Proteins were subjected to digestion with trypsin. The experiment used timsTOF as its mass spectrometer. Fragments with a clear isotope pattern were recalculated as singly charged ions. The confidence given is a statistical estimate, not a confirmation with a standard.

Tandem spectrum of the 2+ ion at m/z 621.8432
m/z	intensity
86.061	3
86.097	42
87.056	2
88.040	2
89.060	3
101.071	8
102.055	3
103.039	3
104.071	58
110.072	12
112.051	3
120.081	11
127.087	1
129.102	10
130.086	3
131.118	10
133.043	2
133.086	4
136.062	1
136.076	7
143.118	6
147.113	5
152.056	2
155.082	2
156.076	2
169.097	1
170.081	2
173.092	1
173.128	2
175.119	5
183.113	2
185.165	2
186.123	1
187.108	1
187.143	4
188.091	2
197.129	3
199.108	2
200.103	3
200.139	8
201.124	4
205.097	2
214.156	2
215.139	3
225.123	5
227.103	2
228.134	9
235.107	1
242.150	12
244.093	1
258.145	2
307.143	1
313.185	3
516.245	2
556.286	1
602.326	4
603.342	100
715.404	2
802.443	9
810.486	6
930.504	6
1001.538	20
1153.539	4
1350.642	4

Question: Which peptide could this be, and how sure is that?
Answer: {"LQAQSLSSVGPR": "99%"}

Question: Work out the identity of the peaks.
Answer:
  86.097 imm. L/I
  101.071 imm. Q
  175.119 y1
  214.156 a2
  225.123 b2-NH3
  242.150 b2
  313.185 b3
  602.326 y6
  715.404 y7
  802.443 y8
  930.504 y9
  1001.538 y10

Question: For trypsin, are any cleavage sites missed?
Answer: No, none.

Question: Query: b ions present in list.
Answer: b2 and b3.